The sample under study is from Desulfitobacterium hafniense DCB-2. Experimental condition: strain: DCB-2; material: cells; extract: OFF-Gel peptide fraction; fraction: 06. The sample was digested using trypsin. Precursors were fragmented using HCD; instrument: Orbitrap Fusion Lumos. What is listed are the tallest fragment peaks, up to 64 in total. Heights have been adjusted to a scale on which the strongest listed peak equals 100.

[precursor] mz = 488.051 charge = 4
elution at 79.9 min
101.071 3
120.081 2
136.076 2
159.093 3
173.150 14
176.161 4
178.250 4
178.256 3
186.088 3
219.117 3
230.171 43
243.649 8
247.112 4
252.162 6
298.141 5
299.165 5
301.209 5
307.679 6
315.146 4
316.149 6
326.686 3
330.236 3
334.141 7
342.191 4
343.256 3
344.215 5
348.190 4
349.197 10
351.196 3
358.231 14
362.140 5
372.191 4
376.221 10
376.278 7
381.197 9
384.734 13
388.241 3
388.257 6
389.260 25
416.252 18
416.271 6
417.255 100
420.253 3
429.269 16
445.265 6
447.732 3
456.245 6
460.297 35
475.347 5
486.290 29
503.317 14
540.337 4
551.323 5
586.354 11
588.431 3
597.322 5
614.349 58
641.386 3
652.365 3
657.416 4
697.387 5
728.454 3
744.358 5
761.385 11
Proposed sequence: (tmt)-VDADK(tmt)NM(ox)ILVK(tmt) (prob. 90%)
PTMs: a TMT 6/10/11-plex tag on the N-terminus, a TMT 6/10/11-plex tag on K5, oxidation on M7 and a TMT 6/10/11-plex tag on K11; Chemical formula: C78[13C]12H156N17[15N]3O24S; Share of listed intensity explained: 11%; Cleavages seen: 4 of 10; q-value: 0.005; Protein match: Large ribosomal subunit protein uL3 (rplC, Q250N2); Residues: 182-192; Order not fixed by the main ion series: V1-N6, M7-I8
Peak annotations: intact tag (230.17), y1+ (376.28), a2+ (416.27), y2+ (475.35), b6++ (551.32), y3+ (588.43)